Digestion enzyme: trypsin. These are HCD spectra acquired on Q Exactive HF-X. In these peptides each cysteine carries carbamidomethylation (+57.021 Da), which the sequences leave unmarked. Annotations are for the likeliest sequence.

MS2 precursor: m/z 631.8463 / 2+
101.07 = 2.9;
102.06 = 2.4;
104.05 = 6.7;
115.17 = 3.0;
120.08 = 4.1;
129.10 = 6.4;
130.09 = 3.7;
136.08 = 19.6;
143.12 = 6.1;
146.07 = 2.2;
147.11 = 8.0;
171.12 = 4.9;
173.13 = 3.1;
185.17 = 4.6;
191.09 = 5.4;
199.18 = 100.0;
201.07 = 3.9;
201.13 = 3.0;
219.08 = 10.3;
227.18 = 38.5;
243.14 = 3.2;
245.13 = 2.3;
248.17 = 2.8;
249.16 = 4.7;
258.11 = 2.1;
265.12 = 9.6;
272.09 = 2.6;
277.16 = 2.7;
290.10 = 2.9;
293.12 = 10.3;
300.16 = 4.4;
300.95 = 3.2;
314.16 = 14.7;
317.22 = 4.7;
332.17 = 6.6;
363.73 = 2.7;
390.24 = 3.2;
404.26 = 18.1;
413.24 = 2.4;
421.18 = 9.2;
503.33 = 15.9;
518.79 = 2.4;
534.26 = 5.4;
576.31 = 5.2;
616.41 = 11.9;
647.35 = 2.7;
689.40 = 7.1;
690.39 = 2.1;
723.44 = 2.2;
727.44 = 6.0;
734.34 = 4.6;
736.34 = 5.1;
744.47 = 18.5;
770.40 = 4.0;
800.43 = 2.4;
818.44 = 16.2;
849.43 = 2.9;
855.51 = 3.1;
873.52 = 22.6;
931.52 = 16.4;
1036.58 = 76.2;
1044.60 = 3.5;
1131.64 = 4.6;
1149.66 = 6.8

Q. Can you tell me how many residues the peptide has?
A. It contains 11 residues.

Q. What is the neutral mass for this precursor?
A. By the relation M = (m/z − 1.00728) × 2, M is 1261.678 Da.

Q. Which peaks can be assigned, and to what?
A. 147.11 = y(1)+ +K | 248.17 = y(2)+ +T | 576.31 = y(5)+ +NDV | 689.40 = y(6)+ +L | 818.44 = y(7)+ +E | 931.52 = y(8)+ +L | 1044.60 = y(9)+ +I | 1131.64 = y(10)+ +S | 219.08 = b(2)+ +MS | 332.17 = b(3)+ +I | 129.10 = y(1)-H2O+ | 130.09 = y(1)-NH3+ | 800.43 = y(7)-H2O+ | 201.07 = b(2)-H2O+ | 314.16 = b(3)-H2O+ | 191.09 = a(2)+ | 102.06 = immonium E | 104.05 = immonium M

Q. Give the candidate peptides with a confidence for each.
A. MSILELNDVTK (high)
Likely also present: IIYEQIVSGLK/2 at m/z 631.88, with 227.18 = b(2)+ | 317.22 = y(3)+ | 390.24 = b(3)+ | 404.26 = y(4)+ | 503.33 = y(5)+ | 616.41 = y(6)+ | 647.35 = b(5)+ | 744.47 = y(7)+ | 873.52 = y(8)+ | 1036.58 = y(9)+